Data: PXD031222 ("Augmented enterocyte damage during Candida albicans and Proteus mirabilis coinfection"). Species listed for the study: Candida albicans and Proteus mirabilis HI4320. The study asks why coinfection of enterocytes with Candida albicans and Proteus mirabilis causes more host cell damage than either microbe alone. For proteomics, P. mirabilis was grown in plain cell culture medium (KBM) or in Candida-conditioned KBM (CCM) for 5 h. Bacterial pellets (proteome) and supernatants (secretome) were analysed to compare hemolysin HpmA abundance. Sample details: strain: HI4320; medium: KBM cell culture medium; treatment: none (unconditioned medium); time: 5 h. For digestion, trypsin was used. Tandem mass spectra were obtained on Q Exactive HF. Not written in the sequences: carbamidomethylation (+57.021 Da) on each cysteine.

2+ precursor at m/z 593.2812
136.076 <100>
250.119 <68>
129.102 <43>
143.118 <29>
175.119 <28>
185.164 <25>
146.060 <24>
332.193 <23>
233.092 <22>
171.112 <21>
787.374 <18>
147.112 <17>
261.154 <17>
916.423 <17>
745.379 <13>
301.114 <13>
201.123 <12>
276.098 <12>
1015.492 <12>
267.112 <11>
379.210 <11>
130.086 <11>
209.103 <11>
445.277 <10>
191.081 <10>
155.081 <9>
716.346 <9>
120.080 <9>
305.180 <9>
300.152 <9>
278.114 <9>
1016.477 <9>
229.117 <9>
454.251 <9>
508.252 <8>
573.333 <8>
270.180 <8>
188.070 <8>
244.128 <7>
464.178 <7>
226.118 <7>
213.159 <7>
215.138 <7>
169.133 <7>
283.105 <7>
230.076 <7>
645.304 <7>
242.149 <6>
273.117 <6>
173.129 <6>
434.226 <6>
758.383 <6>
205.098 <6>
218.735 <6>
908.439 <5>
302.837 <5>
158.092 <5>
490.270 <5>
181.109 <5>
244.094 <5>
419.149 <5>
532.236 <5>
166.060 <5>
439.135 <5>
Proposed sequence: NYYGDGAIANK
Probability correct: 0.99
Also possible: none
Chemical formula: C52H76N14O18 | Monoisotopic mass: 1184.5462 Da | Explained intensity: 43% | Bonds covered: 7 of 10 | Precursor neutral mass: 1184.548 Da | Peptide ends: one end was not made by the enzyme
Annotated peaks: 129.102 y1-H2O, 130.086 y1-NH3, 136.076 Imm-Y, 147.112 y1, 230.076 int. GDG, 242.149 int. GAI, 244.094 int. DGA, 244.128 y2-NH3, 250.119 a2, 261.154 y2, 278.114 b2, 301.114 int. GDGA, 332.193 y3, 445.277 y4, 573.333 y6, 745.379 y8, 908.439 y9